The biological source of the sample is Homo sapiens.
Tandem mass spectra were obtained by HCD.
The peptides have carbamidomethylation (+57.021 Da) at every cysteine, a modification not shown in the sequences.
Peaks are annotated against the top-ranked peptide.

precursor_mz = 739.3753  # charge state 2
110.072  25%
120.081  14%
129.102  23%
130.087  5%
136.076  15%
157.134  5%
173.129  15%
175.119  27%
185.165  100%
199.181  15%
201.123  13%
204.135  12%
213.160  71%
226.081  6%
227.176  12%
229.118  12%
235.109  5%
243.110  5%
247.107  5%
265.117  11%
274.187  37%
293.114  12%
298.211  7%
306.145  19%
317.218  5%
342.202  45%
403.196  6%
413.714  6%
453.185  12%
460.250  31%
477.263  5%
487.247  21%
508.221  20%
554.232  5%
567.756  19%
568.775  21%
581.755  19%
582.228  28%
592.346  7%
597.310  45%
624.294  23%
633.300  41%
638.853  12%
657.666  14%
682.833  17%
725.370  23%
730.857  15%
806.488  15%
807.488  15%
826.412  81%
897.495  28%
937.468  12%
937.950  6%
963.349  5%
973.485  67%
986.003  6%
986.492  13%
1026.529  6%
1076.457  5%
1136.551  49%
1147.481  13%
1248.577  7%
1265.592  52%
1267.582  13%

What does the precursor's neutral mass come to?
1476.736 Da, i.e. (m/z − 1.00728) × 2.

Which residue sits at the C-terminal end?
R, arginine.

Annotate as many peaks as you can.
175.12 [y1] | 274.19 [y2] | 460.25 [y4] | 597.31 [y5] | 725.37 [y6] | 826.41 [y7] | 413.71 [y7^2+] | 973.49 [y8] | 487.25 [y8^2+] | 1136.55 [y9] | 568.78 [y9^2+] | 1265.59 [y10] | 633.30 [y10^2+] | 682.83 [y11^2+] | 213.16 [b2] | 342.20 [b3] | 1248.58 [y10-NH3] | 624.29 [y10-H2O^2+] | 185.17 [a2] | 730.86 [prec-NH3^2+] | 201.12 [internal VE-CO] | 229.12 [internal VE] | 265.12 [internal EY-CO] | 293.11 [internal EY] | 110.07 [imm H] | 120.08 [imm F] | 136.08 [imm Y]

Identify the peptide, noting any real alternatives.
LVEYFTQHGEVR
P(correct): 0.99